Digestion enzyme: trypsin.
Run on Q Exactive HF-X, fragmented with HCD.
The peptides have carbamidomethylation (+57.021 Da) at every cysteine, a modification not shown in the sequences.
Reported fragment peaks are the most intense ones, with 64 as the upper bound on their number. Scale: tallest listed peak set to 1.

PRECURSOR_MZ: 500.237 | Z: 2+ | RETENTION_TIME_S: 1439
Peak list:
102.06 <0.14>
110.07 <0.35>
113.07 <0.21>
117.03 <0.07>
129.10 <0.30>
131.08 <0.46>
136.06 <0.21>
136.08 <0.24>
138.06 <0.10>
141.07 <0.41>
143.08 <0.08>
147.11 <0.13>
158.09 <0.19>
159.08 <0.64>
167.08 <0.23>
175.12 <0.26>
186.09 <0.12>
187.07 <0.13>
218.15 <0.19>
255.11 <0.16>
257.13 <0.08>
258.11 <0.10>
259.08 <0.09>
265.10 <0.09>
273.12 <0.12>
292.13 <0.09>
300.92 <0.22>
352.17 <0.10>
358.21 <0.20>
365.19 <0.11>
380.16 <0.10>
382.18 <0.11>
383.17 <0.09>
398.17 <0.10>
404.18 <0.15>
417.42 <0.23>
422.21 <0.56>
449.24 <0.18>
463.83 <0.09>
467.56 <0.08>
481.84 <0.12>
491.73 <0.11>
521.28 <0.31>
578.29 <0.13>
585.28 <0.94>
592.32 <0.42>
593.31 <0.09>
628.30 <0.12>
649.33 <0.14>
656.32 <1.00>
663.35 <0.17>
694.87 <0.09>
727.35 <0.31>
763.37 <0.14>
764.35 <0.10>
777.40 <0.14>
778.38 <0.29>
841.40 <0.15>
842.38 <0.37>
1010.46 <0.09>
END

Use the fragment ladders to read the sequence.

Precursor (2+) at m/z 500.237: neutral mass 998.459 Da.

y ions in order from the C-terminus, measured from water plus a proton (19.018):
y1 147.11: +128.09 = K
y2 218.15: +71.04 = A
y3 365.19: +147.04 = M(+15.99)
y4 422.21: +57.02 = G
y5 585.28: +163.07 = Y
y6 656.32: +71.04 = A
y7 727.35: +71.03 = A
y8 841.40: +114.05 = N
Remainder from the last y ion to MH+: 158.07 = maybe A + S, or G + T; order not shown

Here is the b series, read from the N-terminus and starting from a proton (1.007):
b2 159.08: +158.07 = maybe A + S, or G + T; order not shown
b3 273.12: +114.04 = N

Reading, N- to C-terminus: <158.07>NAAYGM[Oxidation]AK (unresolved stretches are given as masses).

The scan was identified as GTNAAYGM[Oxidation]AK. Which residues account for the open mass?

The gap of 158.07 is GT, calculated 158.069.
Whole peptide: calculated 998.449 Da, measured 998.459.

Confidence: 99%
Ions assigned:
- 656.32: y6
- 585.28: y5
- 159.08: b2
- 422.21: y4
- 131.08: a2
- 592.32: y6-CH4SO
- 141.07: b2-H2O
- 521.28: y5-CH4SO
- 727.35: y7
- 129.10: y1-H2O
- 136.08: Imm-Y
- 358.21: y4-CH4SO
- 218.15: y2
- 158.09: int(NA-CO)
- 663.35: y7-CH4SO
- 255.11: b3-H2O
- 841.40: y8
- 777.40: y8-CH4SO
- 147.11: y1
- 273.12: b3
- 186.09: int(NA)
- 365.19: y3
- 491.73: precursor-NH3(2+)
- 398.17: b5-NH3
- 292.13: int(AYG)
- 143.08: int(AA)
- 257.13: int(NAA)
Likely interfering peptide: QM[Oxidation]TEMVNAEHHR, charge 3, m/z 500.23; its peaks: y1 175.12, y3 449.24, y4 578.29, y5 649.33, y6 763.37